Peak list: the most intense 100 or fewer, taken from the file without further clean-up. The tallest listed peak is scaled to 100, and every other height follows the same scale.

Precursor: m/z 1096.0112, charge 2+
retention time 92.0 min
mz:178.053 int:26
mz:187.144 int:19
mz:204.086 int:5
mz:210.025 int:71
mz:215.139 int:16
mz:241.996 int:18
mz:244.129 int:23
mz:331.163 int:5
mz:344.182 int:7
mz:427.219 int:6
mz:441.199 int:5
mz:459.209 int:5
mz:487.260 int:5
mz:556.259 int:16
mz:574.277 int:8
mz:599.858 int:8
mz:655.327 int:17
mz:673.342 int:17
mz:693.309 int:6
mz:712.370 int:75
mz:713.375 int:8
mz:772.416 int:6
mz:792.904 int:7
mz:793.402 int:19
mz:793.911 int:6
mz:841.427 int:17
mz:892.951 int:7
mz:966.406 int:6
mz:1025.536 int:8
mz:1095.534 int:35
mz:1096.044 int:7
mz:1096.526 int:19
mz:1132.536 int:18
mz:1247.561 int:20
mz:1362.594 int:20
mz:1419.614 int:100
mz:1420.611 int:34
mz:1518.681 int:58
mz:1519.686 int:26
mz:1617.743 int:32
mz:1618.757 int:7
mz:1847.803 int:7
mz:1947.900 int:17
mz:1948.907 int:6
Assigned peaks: 244.129 y2, 331.163 y3, 487.260 y4, 712.370 y6, 841.427 y7, 1132.536 y9, 1247.561 y10, 1362.594 y11, 1419.614 y12, 1518.681 y13, 1617.743 y14, 215.139 b2, 344.182 b3, 574.277 b5, 673.342 b6, 772.416 b7, 1947.900 b17, 427.219 b4-H2O, 556.259 b5-H2O, 655.327 b6-H2O, 187.144 a2, 459.209 internal ETEV, 713.375 y6 isotope, 1420.611 y12 isotope, 1519.686 y13 isotope, 1618.757 y14 isotope, 1948.907 b17 isotope
Candidates:
  TIETEVVGDDYQEPQRSPQ, probability 0.99
Modifications: none
Molecular formula: C92H143N25O37
Theoretical neutral mass: 2190.0077 Da
Cleavages seen: 13 of 18
Peptide ends: one end was not made by the enzyme

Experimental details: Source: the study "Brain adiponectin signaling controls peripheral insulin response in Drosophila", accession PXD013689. The analysed material came from Drosophila melanogaster. Protease for the digest: trypsin. Instrument = Q Exactive.